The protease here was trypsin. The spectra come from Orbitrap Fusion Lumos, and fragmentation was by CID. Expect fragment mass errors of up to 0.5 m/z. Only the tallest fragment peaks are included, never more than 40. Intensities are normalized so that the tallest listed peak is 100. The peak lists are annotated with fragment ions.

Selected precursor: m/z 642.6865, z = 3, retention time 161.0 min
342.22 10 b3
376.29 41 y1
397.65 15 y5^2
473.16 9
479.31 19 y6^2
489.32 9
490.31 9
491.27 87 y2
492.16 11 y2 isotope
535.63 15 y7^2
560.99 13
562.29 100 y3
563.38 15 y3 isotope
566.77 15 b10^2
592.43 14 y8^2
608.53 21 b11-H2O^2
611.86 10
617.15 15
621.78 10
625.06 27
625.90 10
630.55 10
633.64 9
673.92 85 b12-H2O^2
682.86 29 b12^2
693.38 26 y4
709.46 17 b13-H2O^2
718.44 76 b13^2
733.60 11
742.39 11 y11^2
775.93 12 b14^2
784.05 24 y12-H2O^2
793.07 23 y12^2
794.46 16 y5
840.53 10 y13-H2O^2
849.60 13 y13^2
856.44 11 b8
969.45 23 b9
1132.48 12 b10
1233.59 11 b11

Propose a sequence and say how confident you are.
#1 DLITQATLLYTMADK(+229.16)	secure